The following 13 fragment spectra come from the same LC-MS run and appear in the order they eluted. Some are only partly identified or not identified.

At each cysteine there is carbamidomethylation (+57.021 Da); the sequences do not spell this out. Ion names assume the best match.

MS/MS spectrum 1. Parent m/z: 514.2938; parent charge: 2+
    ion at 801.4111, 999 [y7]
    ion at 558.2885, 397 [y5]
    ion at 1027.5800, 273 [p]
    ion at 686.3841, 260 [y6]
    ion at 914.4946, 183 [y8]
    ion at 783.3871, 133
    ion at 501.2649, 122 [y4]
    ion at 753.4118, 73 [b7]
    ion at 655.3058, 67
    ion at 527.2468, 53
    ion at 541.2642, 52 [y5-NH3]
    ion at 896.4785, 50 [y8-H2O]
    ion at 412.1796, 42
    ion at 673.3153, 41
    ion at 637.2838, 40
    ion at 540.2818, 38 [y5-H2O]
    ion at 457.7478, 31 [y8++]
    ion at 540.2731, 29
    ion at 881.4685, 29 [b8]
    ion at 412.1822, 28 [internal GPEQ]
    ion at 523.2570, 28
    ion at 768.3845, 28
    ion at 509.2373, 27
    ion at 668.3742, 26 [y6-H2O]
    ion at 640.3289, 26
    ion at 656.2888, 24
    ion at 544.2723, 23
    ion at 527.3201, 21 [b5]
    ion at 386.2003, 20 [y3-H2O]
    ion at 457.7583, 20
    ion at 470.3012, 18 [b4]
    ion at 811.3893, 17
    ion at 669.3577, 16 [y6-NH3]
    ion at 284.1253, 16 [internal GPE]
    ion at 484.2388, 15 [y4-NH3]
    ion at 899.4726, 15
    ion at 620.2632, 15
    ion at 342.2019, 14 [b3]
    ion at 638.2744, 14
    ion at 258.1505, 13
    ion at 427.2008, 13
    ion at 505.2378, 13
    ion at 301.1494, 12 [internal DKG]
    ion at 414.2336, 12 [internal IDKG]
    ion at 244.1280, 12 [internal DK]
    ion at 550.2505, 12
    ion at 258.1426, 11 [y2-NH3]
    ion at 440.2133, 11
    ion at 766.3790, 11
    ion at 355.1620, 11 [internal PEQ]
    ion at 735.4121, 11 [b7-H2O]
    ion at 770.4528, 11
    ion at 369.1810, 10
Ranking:
1) LIDKGPEQK (firm, 99%)
Measured neutral mass: 1026.573 Da

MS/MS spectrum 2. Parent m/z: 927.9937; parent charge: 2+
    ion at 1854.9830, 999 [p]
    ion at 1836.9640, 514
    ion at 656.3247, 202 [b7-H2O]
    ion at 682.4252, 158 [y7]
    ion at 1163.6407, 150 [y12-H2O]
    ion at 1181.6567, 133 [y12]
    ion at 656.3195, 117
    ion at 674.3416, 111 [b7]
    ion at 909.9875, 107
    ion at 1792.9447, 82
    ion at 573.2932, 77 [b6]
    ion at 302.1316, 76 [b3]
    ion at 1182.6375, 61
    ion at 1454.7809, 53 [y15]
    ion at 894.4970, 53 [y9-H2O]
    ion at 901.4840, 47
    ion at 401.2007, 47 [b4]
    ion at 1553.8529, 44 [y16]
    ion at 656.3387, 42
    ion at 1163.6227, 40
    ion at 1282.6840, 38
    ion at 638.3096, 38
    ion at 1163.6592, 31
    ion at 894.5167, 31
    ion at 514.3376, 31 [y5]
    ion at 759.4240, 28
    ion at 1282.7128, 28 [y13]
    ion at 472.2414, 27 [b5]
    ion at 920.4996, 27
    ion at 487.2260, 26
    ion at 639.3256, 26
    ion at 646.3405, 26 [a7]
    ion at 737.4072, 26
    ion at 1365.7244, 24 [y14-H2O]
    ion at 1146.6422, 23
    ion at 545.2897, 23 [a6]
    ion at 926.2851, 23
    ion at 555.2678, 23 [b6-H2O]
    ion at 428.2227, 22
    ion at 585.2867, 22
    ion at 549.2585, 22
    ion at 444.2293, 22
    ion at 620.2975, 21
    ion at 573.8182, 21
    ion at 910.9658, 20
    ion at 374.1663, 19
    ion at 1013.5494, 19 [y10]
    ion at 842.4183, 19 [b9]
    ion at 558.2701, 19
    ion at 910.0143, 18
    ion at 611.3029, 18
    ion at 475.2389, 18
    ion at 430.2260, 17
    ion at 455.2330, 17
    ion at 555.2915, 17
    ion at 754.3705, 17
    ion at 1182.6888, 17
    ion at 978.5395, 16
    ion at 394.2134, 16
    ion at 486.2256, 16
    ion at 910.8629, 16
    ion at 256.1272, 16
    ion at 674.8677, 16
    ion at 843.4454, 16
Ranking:
1) TAEVATTPATTEPAAPAKK (good, 90%)
Protein's organism: Chryseobacterium nematophagum | Measured neutral mass: 1853.973 Da

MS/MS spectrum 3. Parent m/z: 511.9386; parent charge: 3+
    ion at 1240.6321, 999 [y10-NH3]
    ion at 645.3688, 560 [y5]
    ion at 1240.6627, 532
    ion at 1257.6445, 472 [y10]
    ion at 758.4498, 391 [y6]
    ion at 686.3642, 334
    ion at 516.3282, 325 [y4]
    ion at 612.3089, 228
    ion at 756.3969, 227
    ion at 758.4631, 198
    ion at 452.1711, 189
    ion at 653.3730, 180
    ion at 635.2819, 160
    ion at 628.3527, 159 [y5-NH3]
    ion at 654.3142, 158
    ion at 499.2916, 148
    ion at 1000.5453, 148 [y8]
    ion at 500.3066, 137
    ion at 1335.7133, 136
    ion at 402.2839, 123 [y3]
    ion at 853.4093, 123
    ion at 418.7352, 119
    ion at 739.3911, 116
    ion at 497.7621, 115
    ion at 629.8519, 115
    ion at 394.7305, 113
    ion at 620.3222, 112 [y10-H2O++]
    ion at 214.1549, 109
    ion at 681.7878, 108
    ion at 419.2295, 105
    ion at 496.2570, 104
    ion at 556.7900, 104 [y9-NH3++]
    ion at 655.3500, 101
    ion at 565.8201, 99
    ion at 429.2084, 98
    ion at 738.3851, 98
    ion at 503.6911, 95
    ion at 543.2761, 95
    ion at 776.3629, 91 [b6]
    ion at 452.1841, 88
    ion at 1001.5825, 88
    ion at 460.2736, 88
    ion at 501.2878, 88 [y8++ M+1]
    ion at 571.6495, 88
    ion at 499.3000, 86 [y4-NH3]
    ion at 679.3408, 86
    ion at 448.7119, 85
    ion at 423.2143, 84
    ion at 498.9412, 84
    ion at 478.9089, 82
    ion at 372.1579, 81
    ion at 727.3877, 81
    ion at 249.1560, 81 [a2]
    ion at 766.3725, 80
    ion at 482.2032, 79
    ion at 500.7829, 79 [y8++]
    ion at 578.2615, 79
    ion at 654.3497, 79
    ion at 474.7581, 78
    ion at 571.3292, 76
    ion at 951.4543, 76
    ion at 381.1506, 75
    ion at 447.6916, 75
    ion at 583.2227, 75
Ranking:
1) YIQENQLENVKR (firm, 99%)
Measured neutral mass: 1532.794 Da

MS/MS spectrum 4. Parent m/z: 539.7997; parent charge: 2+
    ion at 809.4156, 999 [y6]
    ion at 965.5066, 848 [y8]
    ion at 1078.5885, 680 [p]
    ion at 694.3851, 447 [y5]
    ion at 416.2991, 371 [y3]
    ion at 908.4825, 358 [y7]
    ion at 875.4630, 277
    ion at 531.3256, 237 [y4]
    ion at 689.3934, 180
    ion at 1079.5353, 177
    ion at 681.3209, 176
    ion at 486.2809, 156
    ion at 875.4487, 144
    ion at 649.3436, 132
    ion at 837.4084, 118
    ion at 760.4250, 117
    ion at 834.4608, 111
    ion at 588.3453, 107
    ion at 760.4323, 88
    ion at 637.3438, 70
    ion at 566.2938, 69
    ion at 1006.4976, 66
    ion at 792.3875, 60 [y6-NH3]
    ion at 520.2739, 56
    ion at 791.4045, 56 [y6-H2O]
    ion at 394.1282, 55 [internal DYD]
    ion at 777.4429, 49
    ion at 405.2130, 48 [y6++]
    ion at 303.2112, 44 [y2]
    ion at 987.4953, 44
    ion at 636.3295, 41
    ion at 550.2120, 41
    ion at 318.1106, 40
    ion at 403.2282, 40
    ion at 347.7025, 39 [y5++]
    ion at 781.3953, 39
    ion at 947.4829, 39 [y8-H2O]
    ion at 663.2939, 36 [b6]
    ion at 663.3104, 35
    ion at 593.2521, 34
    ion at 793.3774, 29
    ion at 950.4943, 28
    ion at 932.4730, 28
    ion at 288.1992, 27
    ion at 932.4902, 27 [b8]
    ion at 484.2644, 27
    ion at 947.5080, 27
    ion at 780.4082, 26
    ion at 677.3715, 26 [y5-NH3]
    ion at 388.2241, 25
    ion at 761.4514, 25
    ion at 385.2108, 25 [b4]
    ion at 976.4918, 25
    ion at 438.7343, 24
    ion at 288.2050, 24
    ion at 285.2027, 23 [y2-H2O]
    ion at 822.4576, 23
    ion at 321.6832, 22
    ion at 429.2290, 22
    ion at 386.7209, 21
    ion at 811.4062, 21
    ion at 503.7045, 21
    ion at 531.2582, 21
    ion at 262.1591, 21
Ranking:
1) LGVDYDLRK (firm, 99%)
Measured neutral mass: 1077.585 Da

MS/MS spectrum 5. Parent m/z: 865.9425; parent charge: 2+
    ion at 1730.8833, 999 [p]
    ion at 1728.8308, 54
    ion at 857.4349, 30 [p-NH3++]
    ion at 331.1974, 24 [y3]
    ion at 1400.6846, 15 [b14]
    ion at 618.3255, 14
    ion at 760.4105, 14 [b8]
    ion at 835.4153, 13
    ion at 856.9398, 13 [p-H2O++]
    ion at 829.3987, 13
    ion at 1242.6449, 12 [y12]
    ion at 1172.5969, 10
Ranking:
1) KAGTMATVGTTSFFPSK (tentative, 60%)
Measured neutral mass: 1729.870 Da

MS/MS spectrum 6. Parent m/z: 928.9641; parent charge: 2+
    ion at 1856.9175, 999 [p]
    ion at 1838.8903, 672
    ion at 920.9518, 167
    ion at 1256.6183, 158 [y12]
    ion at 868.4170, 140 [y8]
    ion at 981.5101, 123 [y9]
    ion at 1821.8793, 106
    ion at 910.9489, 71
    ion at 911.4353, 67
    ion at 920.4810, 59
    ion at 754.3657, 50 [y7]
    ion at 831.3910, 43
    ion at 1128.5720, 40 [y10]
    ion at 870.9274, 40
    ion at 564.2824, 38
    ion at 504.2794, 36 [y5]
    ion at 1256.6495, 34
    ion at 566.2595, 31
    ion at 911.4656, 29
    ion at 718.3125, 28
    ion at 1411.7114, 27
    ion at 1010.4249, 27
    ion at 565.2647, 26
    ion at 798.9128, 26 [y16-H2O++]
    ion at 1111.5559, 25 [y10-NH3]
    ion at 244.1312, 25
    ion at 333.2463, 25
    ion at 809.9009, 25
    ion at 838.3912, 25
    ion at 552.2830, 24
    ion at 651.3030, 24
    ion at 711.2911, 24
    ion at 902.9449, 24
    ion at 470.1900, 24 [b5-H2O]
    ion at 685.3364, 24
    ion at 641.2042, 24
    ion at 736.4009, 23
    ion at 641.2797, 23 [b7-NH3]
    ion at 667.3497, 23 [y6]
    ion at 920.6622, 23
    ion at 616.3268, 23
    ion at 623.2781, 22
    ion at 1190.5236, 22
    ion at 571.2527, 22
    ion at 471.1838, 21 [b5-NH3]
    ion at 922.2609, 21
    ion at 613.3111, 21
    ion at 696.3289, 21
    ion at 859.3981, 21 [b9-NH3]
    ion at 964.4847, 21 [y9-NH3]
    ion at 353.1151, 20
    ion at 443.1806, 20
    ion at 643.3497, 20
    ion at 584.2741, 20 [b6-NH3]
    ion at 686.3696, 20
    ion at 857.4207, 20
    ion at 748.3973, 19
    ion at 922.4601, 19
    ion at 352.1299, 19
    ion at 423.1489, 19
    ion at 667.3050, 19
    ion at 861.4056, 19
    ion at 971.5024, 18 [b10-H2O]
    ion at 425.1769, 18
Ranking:
1) QNSGTLGAFLNSYGDKGK (good, 90%)
Measured neutral mass: 1855.914 Da

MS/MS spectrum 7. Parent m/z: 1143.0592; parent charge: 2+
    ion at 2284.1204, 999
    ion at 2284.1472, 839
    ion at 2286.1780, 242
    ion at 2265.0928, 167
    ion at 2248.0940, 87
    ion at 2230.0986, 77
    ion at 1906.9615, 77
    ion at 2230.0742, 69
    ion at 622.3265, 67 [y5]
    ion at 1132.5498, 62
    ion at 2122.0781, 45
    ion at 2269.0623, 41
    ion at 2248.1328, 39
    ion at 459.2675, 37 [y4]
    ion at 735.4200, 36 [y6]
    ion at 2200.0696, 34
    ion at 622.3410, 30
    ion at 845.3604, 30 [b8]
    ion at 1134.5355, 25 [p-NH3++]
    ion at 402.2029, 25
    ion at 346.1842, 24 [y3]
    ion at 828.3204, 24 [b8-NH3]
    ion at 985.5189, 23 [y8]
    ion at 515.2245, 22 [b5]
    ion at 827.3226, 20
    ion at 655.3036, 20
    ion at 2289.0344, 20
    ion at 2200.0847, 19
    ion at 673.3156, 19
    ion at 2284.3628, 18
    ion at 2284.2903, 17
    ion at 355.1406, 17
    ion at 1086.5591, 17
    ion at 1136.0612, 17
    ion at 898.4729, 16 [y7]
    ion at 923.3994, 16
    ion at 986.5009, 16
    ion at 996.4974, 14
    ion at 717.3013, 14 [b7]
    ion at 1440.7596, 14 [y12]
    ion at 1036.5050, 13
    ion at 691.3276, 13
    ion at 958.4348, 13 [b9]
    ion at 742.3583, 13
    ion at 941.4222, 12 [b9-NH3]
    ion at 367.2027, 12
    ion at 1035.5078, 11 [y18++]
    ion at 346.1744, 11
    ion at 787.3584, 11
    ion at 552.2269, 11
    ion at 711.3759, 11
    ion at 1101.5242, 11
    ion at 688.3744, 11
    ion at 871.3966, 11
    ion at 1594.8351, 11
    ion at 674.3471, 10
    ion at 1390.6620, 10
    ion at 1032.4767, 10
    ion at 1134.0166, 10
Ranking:
1) NTNGQAMQIDNLSYIYLGNR (good, 90%)
Protein's organism: Chryseobacterium nematophagum | Measured neutral mass: 2284.104 Da

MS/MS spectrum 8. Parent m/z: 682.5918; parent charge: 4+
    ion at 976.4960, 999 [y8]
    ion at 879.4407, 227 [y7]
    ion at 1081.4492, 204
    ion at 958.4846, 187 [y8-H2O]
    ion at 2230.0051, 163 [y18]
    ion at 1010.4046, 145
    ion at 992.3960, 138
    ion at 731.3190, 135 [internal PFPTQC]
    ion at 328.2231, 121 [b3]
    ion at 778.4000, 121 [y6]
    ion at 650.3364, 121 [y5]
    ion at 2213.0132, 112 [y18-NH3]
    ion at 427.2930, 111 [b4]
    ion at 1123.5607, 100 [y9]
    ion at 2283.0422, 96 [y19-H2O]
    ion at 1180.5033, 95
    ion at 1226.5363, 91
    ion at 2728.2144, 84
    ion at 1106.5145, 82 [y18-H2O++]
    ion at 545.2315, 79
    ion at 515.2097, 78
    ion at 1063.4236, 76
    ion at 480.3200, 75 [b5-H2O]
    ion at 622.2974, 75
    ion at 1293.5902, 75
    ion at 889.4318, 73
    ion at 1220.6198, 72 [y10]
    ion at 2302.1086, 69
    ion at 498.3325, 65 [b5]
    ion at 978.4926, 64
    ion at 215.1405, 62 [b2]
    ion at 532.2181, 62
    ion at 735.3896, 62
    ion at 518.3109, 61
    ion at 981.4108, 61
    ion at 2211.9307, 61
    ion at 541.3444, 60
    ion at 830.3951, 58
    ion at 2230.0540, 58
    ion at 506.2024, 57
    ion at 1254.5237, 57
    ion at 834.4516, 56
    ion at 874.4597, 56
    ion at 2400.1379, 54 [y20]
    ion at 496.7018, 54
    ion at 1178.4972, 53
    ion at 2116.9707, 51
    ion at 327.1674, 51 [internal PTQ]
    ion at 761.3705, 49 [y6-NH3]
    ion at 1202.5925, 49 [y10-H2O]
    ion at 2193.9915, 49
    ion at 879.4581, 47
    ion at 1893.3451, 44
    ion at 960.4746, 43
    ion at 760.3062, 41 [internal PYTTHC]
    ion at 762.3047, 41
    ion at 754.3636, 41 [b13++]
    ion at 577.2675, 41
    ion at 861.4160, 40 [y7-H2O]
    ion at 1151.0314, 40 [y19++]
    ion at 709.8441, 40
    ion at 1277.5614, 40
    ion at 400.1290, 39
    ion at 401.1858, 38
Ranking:
1) TLIVAPYTTHCYSPFPTQCLMVK (good, 90%)
Measured neutral mass: 2726.338 Da

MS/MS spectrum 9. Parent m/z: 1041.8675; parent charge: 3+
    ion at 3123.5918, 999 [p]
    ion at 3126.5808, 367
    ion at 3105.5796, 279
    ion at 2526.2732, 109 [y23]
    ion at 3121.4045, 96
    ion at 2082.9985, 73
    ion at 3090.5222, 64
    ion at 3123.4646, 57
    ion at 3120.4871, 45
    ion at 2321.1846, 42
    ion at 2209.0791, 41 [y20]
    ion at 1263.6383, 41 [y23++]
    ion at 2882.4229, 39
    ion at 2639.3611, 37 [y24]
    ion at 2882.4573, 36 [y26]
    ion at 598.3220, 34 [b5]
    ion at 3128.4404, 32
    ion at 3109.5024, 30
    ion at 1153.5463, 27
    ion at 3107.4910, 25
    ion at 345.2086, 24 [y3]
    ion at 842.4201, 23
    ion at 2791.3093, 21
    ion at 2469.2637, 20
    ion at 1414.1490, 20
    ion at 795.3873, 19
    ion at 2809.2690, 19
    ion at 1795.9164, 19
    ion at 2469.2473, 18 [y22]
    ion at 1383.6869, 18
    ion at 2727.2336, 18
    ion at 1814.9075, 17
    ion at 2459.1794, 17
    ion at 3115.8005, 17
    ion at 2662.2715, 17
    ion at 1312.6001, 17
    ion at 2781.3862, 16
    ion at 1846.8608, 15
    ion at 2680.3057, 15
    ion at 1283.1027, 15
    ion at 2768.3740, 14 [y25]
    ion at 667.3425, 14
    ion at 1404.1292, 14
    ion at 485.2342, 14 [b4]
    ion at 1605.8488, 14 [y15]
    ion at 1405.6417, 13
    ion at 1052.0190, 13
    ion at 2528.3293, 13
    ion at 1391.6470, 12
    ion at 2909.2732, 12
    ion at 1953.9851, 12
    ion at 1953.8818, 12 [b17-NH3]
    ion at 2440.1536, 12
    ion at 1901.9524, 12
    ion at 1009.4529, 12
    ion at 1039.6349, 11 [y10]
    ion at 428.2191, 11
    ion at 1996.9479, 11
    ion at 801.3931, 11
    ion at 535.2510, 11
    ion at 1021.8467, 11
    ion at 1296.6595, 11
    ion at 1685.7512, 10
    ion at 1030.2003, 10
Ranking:
1) QINELGFINENFVHSNNNPSGILNIPTK (good, 90%)
Protein's organism: Chryseobacterium nematophagum | Measured neutral mass: 3122.581 Da

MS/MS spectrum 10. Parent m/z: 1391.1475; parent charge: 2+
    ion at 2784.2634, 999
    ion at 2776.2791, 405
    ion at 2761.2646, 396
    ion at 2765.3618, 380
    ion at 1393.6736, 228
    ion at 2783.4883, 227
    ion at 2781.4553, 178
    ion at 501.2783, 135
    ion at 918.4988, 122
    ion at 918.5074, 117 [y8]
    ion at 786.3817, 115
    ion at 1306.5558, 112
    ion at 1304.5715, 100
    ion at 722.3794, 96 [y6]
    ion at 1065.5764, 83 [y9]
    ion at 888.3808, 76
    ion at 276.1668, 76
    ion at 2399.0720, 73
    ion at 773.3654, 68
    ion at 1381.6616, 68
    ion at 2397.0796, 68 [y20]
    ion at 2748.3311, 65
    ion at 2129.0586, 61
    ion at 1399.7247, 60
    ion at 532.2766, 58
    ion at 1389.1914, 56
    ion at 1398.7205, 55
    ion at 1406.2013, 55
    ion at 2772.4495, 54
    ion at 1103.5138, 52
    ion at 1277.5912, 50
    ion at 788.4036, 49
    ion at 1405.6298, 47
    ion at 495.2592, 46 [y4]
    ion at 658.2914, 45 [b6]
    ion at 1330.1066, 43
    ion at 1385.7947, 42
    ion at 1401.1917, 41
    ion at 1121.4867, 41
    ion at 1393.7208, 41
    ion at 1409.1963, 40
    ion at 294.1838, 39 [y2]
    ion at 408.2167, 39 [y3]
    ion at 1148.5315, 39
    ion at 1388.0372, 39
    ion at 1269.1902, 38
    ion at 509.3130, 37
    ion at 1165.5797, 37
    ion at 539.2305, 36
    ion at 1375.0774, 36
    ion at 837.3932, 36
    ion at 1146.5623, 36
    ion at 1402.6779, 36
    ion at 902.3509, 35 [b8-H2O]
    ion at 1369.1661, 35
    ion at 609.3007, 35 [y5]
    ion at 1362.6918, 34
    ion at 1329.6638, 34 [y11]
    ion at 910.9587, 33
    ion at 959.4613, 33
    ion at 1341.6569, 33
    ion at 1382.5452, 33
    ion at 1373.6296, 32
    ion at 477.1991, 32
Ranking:
1) NNGVCIM(+15.99)DFAEANYTFPVINSNFK (good, 90%)
Measured neutral mass: 2780.280 Da

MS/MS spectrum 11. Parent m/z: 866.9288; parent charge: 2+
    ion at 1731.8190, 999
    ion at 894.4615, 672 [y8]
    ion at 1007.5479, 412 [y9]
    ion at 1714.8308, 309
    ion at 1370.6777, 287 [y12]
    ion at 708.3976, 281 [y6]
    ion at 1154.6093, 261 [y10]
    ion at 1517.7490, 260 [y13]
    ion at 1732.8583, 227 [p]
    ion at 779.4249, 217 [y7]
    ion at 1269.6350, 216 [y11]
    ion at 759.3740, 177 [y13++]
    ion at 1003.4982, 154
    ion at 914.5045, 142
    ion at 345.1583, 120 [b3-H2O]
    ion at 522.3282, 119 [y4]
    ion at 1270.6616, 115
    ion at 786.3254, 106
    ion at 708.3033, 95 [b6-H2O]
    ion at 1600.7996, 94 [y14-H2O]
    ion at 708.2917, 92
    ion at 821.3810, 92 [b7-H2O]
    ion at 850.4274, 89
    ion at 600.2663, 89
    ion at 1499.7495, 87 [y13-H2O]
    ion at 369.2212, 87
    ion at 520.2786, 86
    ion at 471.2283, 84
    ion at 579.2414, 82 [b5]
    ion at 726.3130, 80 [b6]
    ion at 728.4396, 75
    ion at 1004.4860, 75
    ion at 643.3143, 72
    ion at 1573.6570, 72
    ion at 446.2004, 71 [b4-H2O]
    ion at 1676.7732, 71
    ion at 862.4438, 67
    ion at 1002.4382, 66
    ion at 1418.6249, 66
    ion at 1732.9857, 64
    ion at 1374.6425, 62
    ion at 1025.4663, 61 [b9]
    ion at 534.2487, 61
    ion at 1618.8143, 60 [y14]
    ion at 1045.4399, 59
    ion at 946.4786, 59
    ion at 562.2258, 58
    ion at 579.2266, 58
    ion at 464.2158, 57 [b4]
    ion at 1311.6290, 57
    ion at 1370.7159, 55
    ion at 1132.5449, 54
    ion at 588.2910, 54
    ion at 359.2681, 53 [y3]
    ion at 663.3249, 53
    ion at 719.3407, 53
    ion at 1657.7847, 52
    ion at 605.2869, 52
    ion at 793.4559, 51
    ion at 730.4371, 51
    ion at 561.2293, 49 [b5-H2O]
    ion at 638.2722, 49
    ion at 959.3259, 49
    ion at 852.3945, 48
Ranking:
1) NTFTDFIDAGEYLVK (firm, 99%)
Protein's organism: Chryseobacterium nematophagum | Measured neutral mass: 1731.843 Da

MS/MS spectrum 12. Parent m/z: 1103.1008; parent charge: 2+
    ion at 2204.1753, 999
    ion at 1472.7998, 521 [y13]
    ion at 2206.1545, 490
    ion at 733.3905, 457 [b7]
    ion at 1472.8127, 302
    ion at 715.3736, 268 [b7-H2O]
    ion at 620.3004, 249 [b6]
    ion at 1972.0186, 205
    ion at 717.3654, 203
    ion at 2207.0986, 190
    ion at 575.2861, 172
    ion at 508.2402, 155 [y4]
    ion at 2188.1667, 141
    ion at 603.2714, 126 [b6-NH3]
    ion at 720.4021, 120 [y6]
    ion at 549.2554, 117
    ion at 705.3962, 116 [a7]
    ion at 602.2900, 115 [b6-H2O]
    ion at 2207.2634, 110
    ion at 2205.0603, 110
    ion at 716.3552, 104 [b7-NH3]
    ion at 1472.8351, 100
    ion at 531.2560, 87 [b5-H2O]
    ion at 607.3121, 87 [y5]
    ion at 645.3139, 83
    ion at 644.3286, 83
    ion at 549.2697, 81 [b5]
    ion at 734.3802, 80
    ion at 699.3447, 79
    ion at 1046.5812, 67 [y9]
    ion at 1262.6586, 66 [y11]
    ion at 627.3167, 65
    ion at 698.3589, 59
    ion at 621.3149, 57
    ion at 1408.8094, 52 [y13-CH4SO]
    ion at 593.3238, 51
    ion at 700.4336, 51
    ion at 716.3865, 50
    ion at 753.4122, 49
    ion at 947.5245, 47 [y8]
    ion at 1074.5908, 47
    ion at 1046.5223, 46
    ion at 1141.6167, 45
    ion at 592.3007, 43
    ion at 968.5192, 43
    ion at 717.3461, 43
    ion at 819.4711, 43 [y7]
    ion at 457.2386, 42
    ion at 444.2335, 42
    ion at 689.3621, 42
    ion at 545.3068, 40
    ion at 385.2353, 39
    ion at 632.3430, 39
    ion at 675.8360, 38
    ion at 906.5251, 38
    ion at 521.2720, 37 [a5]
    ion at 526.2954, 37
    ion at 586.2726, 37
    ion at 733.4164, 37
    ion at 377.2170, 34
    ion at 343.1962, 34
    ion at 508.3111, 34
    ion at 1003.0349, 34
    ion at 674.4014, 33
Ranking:
1) ASLYNALPLESVQVLVDVM(+15.99)K (firm, 99%)
Protein's organism: Chryseobacterium nematophagum | Measured neutral mass: 2204.187 Da

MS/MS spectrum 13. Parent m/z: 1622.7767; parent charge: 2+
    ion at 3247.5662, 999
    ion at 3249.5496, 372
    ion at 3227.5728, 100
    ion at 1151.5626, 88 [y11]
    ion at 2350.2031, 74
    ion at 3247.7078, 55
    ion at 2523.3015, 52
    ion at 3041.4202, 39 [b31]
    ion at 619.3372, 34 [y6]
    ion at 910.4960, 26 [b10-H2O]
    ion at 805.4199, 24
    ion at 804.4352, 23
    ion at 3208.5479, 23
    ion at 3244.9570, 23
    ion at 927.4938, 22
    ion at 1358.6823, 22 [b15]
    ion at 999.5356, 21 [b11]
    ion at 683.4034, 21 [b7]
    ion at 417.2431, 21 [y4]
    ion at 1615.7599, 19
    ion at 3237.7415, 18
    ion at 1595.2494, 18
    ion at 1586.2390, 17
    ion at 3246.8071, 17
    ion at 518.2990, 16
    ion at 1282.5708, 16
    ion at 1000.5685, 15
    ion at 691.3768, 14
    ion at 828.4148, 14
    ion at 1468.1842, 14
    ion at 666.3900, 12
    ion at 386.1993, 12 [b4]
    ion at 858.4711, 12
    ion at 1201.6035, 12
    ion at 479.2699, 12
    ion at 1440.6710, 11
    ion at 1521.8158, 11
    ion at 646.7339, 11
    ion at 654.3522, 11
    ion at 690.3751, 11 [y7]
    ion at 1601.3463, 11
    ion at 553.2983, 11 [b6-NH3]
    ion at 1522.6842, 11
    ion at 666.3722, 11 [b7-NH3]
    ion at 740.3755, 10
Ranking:
1) LANSIAISSAANSSAFIDASSDPSYNATTNVGK (good, 90%)
Protein's organism: Chryseobacterium nematophagum | Measured neutral mass: 3243.539 Da

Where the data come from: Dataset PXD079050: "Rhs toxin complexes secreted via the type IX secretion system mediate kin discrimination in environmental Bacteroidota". The origin of the sample is Chryseobacterium nematophagum. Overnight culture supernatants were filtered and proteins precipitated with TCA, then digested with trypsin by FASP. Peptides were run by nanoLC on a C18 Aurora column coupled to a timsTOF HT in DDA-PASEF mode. Conditions of this sample: material: culture supernatant (secreted proteins); genotype: wild type; time: overnight culture; extract: TCA precipitation. enzyme=trypsin. Instrument for these spectra: timsTOF HT.